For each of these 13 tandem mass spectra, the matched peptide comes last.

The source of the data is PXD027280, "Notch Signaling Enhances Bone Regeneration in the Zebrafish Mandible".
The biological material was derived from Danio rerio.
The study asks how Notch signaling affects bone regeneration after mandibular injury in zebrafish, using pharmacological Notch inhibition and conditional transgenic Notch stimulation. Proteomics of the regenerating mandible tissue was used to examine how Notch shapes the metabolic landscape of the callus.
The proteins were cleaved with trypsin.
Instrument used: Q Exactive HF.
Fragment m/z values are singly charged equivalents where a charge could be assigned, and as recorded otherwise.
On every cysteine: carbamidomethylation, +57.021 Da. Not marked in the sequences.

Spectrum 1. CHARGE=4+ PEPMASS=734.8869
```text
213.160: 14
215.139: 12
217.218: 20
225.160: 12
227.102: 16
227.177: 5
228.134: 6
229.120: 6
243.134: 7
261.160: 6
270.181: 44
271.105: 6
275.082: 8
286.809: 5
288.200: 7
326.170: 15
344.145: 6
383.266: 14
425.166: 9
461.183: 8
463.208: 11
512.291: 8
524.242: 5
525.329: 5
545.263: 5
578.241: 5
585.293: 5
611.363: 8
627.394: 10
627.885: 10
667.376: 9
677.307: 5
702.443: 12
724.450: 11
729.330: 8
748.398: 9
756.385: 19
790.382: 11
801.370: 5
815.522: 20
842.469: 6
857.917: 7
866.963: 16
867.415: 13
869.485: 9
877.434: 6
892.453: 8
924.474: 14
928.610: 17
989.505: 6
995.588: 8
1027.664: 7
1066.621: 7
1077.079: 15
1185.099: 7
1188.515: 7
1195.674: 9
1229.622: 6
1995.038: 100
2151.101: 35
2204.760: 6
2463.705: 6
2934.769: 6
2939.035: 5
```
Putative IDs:
1. VAVVLSGCGVFDGTEIHEASAILVHLSR: probable, 90%
Annotation:
| m/z | ion |
|---|---|
| 512.29 | y4 |
| 611.36 | y5 |
| 724.45 | y6 |
| 995.59 | y9 |
| 1066.62 | y10 |
| 1195.67 | y11 |
| 866.96 | y16++ |
| 924.47 | y17++ |
| 1995.04 | y18 |
| 2151.10 | y20 |
| 270.18 | b3 |
| 892.45 | b26+++ |
| 989.51 | y18-NH3++ |

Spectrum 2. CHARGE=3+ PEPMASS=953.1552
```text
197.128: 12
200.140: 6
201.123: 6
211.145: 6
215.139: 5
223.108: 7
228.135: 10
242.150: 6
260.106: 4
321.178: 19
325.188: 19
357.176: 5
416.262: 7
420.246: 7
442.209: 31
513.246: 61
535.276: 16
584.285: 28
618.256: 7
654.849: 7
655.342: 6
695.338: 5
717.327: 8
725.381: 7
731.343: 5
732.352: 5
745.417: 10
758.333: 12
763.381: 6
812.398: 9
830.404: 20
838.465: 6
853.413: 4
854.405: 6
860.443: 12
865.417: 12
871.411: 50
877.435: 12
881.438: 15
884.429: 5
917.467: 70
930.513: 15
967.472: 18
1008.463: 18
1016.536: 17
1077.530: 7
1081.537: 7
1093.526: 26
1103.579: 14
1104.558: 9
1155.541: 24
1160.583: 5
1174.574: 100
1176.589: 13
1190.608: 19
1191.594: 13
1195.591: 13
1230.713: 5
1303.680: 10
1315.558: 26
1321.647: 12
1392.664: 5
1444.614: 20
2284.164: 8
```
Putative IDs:
1. VCTQEVLPALSDLQLSSVGDETVQLR: probable, 90%
Annotation:
| m/z | ion |
|---|---|
| 416.26 | y3 |
| 745.42 | y6 |
| 860.44 | y7 |
| 917.47 | y8 |
| 1016.54 | y9 |
| 1103.58 | y10 |
| 1190.61 | y11 |
| 1303.68 | y12 |
| 260.11 | b2 |
| 618.26 | b5 |
| 717.33 | b6 |
| 830.40 | b7 |
| 865.42 | y16-NH3++ |
| 812.40 | b7-H2O |
| 357.18 | QEV internal |

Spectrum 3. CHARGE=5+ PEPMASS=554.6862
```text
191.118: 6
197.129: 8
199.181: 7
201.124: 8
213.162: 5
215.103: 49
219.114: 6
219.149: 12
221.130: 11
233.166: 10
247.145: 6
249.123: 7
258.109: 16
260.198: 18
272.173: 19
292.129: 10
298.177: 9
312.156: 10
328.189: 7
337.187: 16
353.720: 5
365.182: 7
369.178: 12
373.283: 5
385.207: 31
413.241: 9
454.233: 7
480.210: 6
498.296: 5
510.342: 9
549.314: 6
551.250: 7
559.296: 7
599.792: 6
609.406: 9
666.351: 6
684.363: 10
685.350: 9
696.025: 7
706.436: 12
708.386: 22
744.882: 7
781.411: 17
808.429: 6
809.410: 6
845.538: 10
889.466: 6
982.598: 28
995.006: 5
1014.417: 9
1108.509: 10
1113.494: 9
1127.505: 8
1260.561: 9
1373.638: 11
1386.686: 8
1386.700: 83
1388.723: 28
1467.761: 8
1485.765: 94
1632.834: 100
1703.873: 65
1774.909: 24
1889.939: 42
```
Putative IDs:
1. DVLGIEGPVDAAFVCEDHHVVHIIK: secure, 99%
Annotation:
| m/z | ion |
|---|---|
| 260.20 | y2 |
| 373.28 | y3 |
| 510.34 | y4 |
| 609.41 | y5 |
| 845.54 | y7 |
| 982.60 | y8 |
| 549.31 | y9++ |
| 1386.70 | y11 |
| 1485.77 | y12 |
| 1632.83 | y13 |
| 1703.87 | y14 |
| 1774.91 | y15 |
| 1889.94 | y16 |
| 995.01 | y17++ |
| 696.03 | y18+++ |
| 215.10 | b2 |
| 328.19 | b3 |
| 385.21 | b4 |
| 498.30 | b5 |
| 684.36 | b7 |
| 781.41 | b8 |
| 1467.76 | y12-H2O |
| 666.35 | b7-H2O |
| 191.12 | AF-CO internal |
| 197.13 | PV internal |
| 213.16 | VL internal |
| 219.11 | AF internal |
| 219.15 | FV-CO internal |
| 247.15 | FV internal |
| 258.11 | DAA internal |
| 312.16 | PVD internal |
| 369.18 | GPVD internal |
| 413.24 | LGIE internal |
| 454.23 | PVDAA internal |

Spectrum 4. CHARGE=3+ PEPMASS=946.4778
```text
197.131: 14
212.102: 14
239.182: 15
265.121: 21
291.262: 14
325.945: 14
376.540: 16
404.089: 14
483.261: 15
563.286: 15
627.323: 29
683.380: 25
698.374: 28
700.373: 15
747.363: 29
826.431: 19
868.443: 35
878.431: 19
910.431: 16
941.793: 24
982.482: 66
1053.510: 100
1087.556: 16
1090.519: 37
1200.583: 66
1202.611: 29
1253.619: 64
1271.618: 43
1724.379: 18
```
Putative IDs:
1. VDLEQIQAENIIEAAFANGELSFTSK: probable, 90%
Annotation:
| m/z | ion |
|---|---|
| 868.44 | y8 |
| 982.48 | y9 |
| 1053.51 | y10 |
| 1200.58 | y11 |
| 1271.62 | y12 |
| 698.37 | b6 |
| 826.43 | b7 |
| 1253.62 | b11 |
| 627.32 | y12-H2O++ |

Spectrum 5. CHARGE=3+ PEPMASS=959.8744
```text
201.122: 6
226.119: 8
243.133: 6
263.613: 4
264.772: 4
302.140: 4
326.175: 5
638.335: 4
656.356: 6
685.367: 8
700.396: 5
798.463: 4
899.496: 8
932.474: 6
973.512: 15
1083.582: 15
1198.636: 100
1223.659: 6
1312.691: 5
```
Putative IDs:
1. SLLELELTPSASIVLLPQWSGAGAAVVR: probable, 90%
Annotation:
| m/z | ion |
|---|---|
| 700.40 | y8 |
| 973.51 | y10 |
| 1198.64 | y12 |
| 656.36 | y13++ |
| 201.12 | b2 |
| 685.37 | b6 |
| 798.46 | b7 |
| 899.50 | b8 |
| 1083.58 | b10 |
| 1223.66 | b12-H2O |
| 243.13 | LE internal |

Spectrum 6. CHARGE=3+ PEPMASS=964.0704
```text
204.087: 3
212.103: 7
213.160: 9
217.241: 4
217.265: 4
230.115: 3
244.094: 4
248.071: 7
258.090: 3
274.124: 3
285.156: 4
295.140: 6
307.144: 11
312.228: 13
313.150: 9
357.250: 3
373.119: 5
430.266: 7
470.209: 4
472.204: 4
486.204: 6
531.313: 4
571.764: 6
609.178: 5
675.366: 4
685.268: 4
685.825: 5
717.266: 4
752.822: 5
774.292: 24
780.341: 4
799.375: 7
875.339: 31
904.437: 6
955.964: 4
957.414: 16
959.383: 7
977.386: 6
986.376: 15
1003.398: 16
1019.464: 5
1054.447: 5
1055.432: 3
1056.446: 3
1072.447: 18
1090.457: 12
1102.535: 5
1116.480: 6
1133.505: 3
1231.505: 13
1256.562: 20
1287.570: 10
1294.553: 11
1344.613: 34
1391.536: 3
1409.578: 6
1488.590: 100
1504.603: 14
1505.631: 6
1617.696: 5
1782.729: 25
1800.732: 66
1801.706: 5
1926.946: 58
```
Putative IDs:
1. SCSCNPLGTLPGGTPCDIQTGSCYCK: secure, 99%
Annotation:
| m/z | ion |
|---|---|
| 307.14 | y2 |
| 470.21 | y3 |
| 717.27 | y5 |
| 774.29 | y6 |
| 875.34 | y7 |
| 1003.40 | y8 |
| 1116.48 | y9 |
| 1231.51 | y10 |
| 1391.54 | y11 |
| 1488.59 | y12 |
| 1800.73 | y16 |
| 957.41 | y17++ |
| 248.07 | b2 |
| 609.18 | b5 |
| 977.39 | b9 |
| 1090.46 | b10 |
| 986.38 | y8-NH3 |
| 1782.73 | y16-H2O |
| 959.38 | b9-H2O |
| 1072.45 | b10-H2O |
| 212.10 | NP internal |
| 230.12 | QT internal |
| 258.09 | PC internal |
| 313.15 | PGGT internal |
| 373.12 | PCD internal |
| 486.20 | PCDI internal |

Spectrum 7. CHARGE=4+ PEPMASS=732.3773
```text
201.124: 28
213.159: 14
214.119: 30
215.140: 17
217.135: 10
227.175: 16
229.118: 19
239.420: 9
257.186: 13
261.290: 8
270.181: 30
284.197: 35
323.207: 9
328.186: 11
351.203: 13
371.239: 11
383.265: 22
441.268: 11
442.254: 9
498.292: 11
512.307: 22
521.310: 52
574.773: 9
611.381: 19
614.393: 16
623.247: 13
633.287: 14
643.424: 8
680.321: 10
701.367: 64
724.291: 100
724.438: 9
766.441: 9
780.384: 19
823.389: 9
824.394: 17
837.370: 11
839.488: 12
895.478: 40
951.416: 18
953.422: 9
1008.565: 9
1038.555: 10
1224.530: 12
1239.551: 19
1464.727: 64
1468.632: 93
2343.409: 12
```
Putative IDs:
1. AVIVEVLDVPGPVGLPFSGENLTNDSCK: probable, 90%
Annotation:
| m/z | ion |
|---|---|
| 623.25 | y5 |
| 724.29 | y6 |
| 837.37 | y7 |
| 951.42 | y8 |
| 1224.53 | y11 |
| 1468.63 | y13 |
| 284.20 | b3 |
| 383.27 | b4 |
| 512.31 | b5 |
| 611.38 | b6 |
| 839.49 | b8 |
| 270.18 | VGL internal |
| 328.19 | VEV internal |
| 351.20 | VPGP internal |
| 441.27 | VIVE internal |
| 521.31 | PGPVGL internal |

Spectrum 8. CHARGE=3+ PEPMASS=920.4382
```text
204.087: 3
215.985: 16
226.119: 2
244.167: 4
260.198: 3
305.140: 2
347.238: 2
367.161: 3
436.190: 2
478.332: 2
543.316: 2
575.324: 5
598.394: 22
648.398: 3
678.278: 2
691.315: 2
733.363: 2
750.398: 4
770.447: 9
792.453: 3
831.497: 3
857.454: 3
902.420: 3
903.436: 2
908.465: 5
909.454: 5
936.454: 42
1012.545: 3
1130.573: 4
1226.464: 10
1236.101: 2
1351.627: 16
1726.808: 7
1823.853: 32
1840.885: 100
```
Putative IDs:
1. GEPVRDPNAPPGDSGGDENQGDPQIIK: probable, 90%
Annotation:
| m/z | ion |
|---|---|
| 260.20 | y2 |
| 598.39 | y5 |
| 770.45 | y7 |
| 1012.55 | y9 |
| 1726.81 | y17 |
| 1823.85 | y18 |
| 1351.63 | y26++ |
| 936.45 | b9 |
| 1130.57 | b11 |
| 903.44 | y18-H2O++ |
| 733.36 | b7-H2O |
| 908.47 | a9 |
| 226.12 | PQ internal |
| 367.16 | PPGD internal |

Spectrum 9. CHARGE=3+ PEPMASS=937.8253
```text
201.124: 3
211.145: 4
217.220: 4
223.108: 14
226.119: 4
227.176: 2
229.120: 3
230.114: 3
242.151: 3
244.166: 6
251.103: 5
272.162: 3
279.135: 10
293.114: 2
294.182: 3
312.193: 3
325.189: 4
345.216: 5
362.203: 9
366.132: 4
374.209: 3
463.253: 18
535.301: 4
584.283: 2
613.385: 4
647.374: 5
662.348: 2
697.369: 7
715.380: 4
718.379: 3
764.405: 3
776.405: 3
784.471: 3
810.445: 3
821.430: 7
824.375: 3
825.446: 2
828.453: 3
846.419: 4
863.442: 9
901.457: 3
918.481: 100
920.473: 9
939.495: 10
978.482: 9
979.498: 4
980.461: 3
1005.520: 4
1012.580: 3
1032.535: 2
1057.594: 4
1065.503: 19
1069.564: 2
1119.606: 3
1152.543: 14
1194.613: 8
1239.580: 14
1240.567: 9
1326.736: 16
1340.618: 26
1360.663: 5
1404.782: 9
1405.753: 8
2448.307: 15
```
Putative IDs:
1. GQHVIVEIEYETSPTATALQWLTPK: probable, 90%
Annotation:
| m/z | ion |
|---|---|
| 244.17 | y2 |
| 345.22 | y3 |
| 1057.59 | y9 |
| 1326.74 | y12 |
| 535.30 | b5 |
| 1005.52 | b9 |

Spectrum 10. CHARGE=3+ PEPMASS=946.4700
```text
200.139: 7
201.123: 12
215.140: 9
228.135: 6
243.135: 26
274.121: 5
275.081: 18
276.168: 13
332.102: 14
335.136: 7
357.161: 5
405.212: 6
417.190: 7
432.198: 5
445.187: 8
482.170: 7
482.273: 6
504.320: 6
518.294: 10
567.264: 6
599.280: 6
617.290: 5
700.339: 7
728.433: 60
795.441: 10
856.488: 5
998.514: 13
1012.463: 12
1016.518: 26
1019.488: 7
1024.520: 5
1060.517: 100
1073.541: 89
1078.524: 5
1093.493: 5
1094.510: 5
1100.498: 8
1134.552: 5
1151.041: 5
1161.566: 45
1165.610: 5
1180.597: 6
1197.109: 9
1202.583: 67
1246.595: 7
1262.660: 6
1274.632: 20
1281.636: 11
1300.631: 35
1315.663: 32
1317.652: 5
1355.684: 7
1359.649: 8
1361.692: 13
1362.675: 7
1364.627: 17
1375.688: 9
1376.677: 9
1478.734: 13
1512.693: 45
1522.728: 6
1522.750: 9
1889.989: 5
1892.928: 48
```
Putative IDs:
1. NCGIGAM(ox)TKPTVIYLEGCQPILETR: secure, 99%
Annotation:
| m/z | ion |
|---|---|
| 276.17 | y2 |
| 405.21 | y3 |
| 518.29 | y4 |
| 728.43 | y6 |
| 856.49 | y7 |
| 1016.52 | y8 |
| 1073.54 | y9 |
| 1202.58 | y10 |
| 1315.66 | y11 |
| 1478.73 | y12 |
| 1197.11 | y21++ |
| 275.08 | b2 |
| 332.10 | b3 |
| 445.19 | b4 |
| 1246.60 | b12 |
| 1522.75 | b14 |
| 1281.64 | b23++ |
| 998.51 | y8-H2O |
| 417.19 | a4 |
| 201.12 | TV internal |
| 215.14 | LE-CO internal |
| 228.14 | GIG internal |
| 243.14 | LE internal |

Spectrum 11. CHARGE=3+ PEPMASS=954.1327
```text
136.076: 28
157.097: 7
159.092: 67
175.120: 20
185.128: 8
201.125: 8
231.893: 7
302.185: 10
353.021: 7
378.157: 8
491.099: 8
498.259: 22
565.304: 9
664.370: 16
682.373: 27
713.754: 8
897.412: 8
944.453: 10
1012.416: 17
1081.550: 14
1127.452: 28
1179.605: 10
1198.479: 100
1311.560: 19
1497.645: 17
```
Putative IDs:
1. SLDGPLVPTLADIAWIADDEEETYAR: probable, 90%
Annotation:
| m/z | ion |
|---|---|
| 175.12 | y1 |
| 897.41 | y7 |
| 1012.42 | y8 |
| 1127.45 | y9 |
| 1198.48 | y10 |
| 1311.56 | y11 |
| 1497.65 | y12 |
| 201.13 | b2 |
| 682.37 | b7 |
| 1179.61 | b12 |
| 565.30 | b6-H2O |
| 664.37 | b7-H2O |
| 185.13 | LA internal |
| 136.08 | imm. Y |
| 159.09 | imm. W |

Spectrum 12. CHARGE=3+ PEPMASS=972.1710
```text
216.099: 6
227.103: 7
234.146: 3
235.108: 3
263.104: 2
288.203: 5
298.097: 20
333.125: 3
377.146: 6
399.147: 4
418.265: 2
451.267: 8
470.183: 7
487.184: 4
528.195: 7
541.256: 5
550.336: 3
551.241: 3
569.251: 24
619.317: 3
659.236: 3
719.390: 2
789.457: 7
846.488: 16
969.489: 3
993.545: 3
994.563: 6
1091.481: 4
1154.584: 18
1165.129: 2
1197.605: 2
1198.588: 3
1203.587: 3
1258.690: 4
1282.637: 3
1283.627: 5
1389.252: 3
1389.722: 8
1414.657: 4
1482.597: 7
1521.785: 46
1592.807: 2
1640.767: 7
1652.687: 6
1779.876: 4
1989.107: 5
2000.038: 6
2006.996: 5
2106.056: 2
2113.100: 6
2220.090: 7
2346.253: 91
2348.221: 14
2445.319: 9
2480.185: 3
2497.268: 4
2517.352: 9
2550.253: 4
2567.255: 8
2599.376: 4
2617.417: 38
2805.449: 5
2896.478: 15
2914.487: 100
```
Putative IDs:
1. HCTAVPTCPAELLRPIHEIATEAISK: probable, 90%
Annotation:
| m/z | ion |
|---|---|
| 234.15 | y2 |
| 418.27 | y4 |
| 719.39 | y7 |
| 789.46 | y14++ |
| 994.56 | y18++ |
| 2346.25 | y21 |
| 2445.32 | y22 |
| 1258.69 | y23++ |
| 2617.42 | y24 |
| 298.10 | b2 |
| 399.15 | b3 |
| 470.18 | b4 |
| 569.25 | b5 |
| 1165.13 | y21-NH3++ |
| 2599.38 | y24-H2O |
| 551.24 | b5-H2O |
| 2480.19 | b22-NH3 |
| 2550.25 | b23-H2O |
| 541.26 | a5 |
| 2914.49 | parent |
| 333.13 | CTA internal |

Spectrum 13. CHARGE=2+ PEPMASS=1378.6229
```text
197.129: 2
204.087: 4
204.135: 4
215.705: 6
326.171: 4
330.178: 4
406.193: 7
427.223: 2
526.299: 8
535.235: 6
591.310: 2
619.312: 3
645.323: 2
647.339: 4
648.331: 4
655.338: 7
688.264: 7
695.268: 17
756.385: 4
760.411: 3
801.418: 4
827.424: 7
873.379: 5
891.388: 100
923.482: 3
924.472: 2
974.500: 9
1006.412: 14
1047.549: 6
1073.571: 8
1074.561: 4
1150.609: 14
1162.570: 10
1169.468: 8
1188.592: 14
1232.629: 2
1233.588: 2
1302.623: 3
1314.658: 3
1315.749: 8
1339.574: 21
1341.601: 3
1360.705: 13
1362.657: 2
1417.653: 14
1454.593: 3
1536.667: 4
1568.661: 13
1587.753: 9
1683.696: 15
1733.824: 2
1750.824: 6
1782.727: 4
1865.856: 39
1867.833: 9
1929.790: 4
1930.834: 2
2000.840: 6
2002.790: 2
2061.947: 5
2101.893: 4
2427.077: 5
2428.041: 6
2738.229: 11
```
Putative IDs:
1. SGGKPVETAFVDNDGIYDPVCESDGK: secure, 99%
Annotation:
| m/z | ion |
|---|---|
| 204.14 | y2 |
| 406.19 | y4 |
| 535.24 | y5 |
| 695.27 | y6 |
| 891.39 | y8 |
| 1006.41 | y9 |
| 1169.47 | y10 |
| 1339.57 | y12 |
| 1454.59 | y13 |
| 1568.66 | y14 |
| 1683.70 | y15 |
| 1782.73 | y16 |
| 1929.79 | y17 |
| 2000.84 | y18 |
| 2101.89 | y19 |
| 2427.08 | y22 |
| 330.18 | b4 |
| 427.22 | b5 |
| 526.30 | b6 |
| 655.34 | b7 |
| 756.39 | b8 |
| 827.42 | b9 |
| 974.50 | b10 |
| 1073.57 | b11 |
| 1188.59 | b12 |
| 1302.62 | b13 |
| 1417.65 | b14 |
| 1587.75 | b16 |
| 1750.82 | b17 |
| 1865.86 | b18 |
| 2061.95 | b20 |
| 873.38 | y8-H2O |
| 1733.82 | b17-NH3 |
| 197.13 | PV internal |
| 326.17 | PVE internal |
| 645.32 | PVETAF internal |
| 688.26 | PVCESD internal |